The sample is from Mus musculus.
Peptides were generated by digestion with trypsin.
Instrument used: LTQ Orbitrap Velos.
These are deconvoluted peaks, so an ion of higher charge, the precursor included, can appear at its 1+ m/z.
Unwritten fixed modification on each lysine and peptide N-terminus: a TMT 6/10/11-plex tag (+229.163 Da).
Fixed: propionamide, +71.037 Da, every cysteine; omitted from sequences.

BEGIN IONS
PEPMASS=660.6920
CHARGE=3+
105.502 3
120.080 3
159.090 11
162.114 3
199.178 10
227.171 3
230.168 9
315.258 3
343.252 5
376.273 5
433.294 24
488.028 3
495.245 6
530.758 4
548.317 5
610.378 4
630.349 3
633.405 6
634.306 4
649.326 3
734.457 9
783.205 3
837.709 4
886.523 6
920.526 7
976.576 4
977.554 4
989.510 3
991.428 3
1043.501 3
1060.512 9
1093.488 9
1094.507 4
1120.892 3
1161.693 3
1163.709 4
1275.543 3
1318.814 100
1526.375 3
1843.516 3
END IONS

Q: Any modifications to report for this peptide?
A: The answer is no.

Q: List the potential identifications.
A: CTELNQAWTSLGK (almost certain, 99%)

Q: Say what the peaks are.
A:
* 159.090 = immonium W
* 230.168 = cleaved tag
* 376.273 = y1
* 433.294 = y2
* 633.405 = y4
* 634.306 = b3
* 734.457 = y5
* 920.526 = y6
* 989.510 = b6
* 1043.501 = b7-NH3
* 1060.512 = b7

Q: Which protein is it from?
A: Spectrin alpha chain, non-erythrocytic 1 (Sptan1, P16546), residues 1314 to 1326.

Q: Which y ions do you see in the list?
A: y1, y2, y4, y5 and y6.

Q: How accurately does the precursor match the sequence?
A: Against the calculated m/z of 660.6923, the error is -0.5 ppm.